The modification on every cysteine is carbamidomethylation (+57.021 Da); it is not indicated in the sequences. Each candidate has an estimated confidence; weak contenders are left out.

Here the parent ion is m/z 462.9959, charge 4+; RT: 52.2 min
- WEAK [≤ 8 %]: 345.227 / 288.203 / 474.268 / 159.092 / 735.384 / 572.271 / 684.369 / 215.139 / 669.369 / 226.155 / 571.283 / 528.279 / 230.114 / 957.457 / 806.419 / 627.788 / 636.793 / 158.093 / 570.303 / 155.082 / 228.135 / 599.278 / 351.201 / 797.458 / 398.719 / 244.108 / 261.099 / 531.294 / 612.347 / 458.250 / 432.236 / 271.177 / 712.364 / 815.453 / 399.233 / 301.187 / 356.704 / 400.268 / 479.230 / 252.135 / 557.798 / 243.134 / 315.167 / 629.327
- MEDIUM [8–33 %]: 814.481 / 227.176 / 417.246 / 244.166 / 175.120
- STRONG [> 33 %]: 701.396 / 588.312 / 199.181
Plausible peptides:
1. TEELRGKTQAFGWTPK (0.90)
Precursor error: +0.8 ppm; From protein: Uncharacterized protein (CHLRE_06g251150v5, A8HYP8); Residues: 85-100; Precursor neutral mass: 1847.954 Da; Order not shown by the fragments: T1-R5, G6-T8, W13-T14, P15-K16
Fragment assignments:
244.166  y2 +PK
531.294  y4 +WT
588.312  y5 +G
735.384  y6 +F
806.419  y7 +A
629.327  b5
315.167  b5++
458.250  b8++ +GKT
557.798  b10++ +QA
226.155  y2-H2O
570.303  y5-H2O
571.283  y5-NH3
398.719  b7-H2O++
399.233  ELR internal
528.279  EELR internal
159.092  imm(W)

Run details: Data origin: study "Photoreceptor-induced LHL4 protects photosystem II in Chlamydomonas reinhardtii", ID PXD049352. Sample organism: Chlamydomonas reinhardtii. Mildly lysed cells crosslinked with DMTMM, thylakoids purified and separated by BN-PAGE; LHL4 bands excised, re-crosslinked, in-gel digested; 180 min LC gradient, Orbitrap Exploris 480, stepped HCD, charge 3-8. The protein sample was treated with trypsin for digestion. Measurements were performed with Orbitrap Exploris 480 as the instrument.